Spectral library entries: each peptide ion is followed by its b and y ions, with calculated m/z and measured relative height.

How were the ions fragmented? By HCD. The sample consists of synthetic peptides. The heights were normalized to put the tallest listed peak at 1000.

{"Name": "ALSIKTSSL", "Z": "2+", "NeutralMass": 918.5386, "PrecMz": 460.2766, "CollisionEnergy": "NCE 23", "data": [[132.102, 50, "y1"], [185.128, 300, "b2"], [219.134, 30, "y2"], [272.160, 50, "b3"], [368.216, 30, "y7 2+"], [424.758, 40, "y8 2+"], [535.309, 130, "y5"], [648.393, 100, "y6"], [701.419, 20, "b7"], [735.425, 1000, "y7"], [788.451, 50, "b8"], [848.509, 20, "y8"]]}

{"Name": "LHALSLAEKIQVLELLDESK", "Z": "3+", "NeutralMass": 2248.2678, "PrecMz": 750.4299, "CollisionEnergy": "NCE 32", "data": [[147.113, 100, "y1"], [234.145, 160, "y2"], [251.150, 1000, "b2"], [322.187, 580, "b3"], [363.187, 110, "y3"], [435.271, 100, "b4"], [478.214, 190, "y4"], [482.285, 80, "b9 2+"], [522.303, 80, "b5"], [538.827, 50, "b10 2+"], [591.298, 150, "y5"], [602.856, 70, "b11 2+"], [635.388, 70, "b6"], [652.390, 80, "b12 2+"], [704.383, 180, "y6"], [706.425, 90, "b7"], [707.911, 90, "y12 2+"], [772.432, 40, "y13 2+"], [773.454, 70, "b14 2+"], [807.951, 70, "y14 2+"], [833.425, 220, "y7"], [835.467, 190, "b8"], [864.493, 40, "y15 2+"], [908.009, 170, "y16 2+"], [946.509, 360, "y8"], [963.562, 60, "b9"], [964.551, 240, "y17 2+"], [1000.070, 430, "y18 2+"], [1045.578, 240, "y9"], [1173.636, 260, "y10"], [1286.720, 150, "y11"], [1414.815, 50, "y12"]]}

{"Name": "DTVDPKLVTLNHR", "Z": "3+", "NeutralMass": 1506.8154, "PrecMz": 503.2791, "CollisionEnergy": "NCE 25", "data": [[175.119, 30, "y1"], [213.614, 10, "y3 2+"], [217.082, 280, "b2"], [270.156, 40, "y4 2+"], [312.178, 40, "y2"], [316.150, 30, "b3"], [320.680, 100, "y5 2+"], [370.214, 20, "y6 2+"], [426.221, 170, "y3"], [426.756, 10, "y7 2+"], [431.177, 60, "b4"], [485.266, 20, "b9 2+"], [490.804, 40, "y8 2+"], [539.330, 1000, "y9 2+"], [596.844, 440, "y10 2+"], [640.353, 260, "y5"], [646.378, 790, "y11 2+"], [656.325, 20, "b6"], [696.902, 20, "y12 2+"], [739.421, 80, "y6"], [769.409, 120, "b7"], [852.505, 70, "y7"], [868.477, 60, "b8"], [969.525, 40, "b9"]]}

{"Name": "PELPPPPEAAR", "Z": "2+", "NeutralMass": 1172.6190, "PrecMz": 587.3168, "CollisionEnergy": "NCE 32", "data": [[175.119, 20, "y1"], [227.103, 920, "b2"], [272.148, 20, "y5 2+"], [317.193, 30, "y3"], [320.674, 250, "y6 2+"], [340.187, 270, "b3"], [369.201, 390, "y7 2+"], [417.727, 970, "y8 2+"], [437.239, 40, "b4"], [474.269, 10, "y9 2+"], [543.289, 70, "y5"], [640.341, 250, "y6"], [737.394, 480, "y7"], [834.447, 1000, "y8"], [947.531, 110, "y9"], [1076.573, 30, "y10"]]}

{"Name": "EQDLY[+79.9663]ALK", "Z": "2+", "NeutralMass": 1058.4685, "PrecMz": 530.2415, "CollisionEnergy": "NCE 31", "data": [[147.113, 400, "y1"], [258.108, 60, "b2"], [260.197, 280, "y2"], [331.234, 380, "y3"], [344.177, 60, "y5 2+"], [373.135, 10, "b3"], [401.691, 10, "y6 2+"], [465.720, 10, "y7 2+"], [574.264, 920, "y4"], [687.348, 380, "y5"], [802.375, 1000, "y6"]]}

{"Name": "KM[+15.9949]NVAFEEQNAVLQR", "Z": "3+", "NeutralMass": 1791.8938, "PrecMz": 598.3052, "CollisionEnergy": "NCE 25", "data": [[175.119, 180, "y1"], [258.169, 20, "y4 2+"], [276.138, 20, "b2"], [280.647, 50, "b5 2+"], [303.178, 290, "y2"], [350.709, 30, "y6 2+"], [354.181, 40, "b6 2+"], [390.181, 20, "b3"], [414.738, 70, "y7 2+"], [416.262, 950, "y3"], [418.702, 130, "b7 2+"], [479.259, 20, "y8 2+"], [483.223, 120, "b8 2+"], [489.249, 290, "b4"], [515.330, 1000, "y4"], [547.253, 90, "b9 2+"], [560.286, 680, "b5"], [586.367, 700, "y5"], [604.274, 250, "b10 2+"], [639.793, 510, "b11 2+"], [689.327, 70, "b12 2+"], [700.410, 980, "y6"], [707.354, 520, "b6"], [828.469, 350, "y7"], [836.397, 500, "b7"], [957.511, 190, "y8"], [965.440, 250, "b8"], [1086.554, 70, "y9"], [1093.498, 100, "b9"], [1233.622, 10, "y10"], [1278.578, 40, "b11"]]}

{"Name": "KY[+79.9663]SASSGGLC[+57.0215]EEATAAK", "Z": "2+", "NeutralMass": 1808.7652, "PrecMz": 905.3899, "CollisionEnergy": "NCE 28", "data": [[147.113, 280, "y1"], [218.150, 550, "y2"], [289.187, 640, "y3"], [372.132, 710, "b2"], [390.235, 490, "y4"], [459.164, 140, "b3"], [461.272, 390, "y5"], [530.201, 600, "b4"], [590.314, 390, "y6"], [617.233, 400, "b5"], [675.258, 120, "b12 2+"], [704.265, 450, "b6"], [710.776, 100, "b13 2+"], [719.357, 150, "y7"], [761.287, 410, "b7"], [796.819, 130, "b15 2+"], [818.308, 130, "b8"], [832.337, 270, "b16 2+"], [841.342, 110, "y16 2+"], [879.388, 690, "y8"], [931.392, 540, "b9"], [1049.493, 340, "y10"], [1091.423, 150, "b10"], [1106.515, 860, "y11"], [1193.547, 1000, "y12"], [1220.465, 390, "b11"], [1280.579, 950, "y13"], [1349.508, 380, "b12"], [1351.616, 330, "y14"], [1420.545, 400, "b13"], [1438.648, 610, "y15"], [1521.593, 300, "b14"], [1592.630, 310, "b15"], [1681.677, 360, "y16"]]}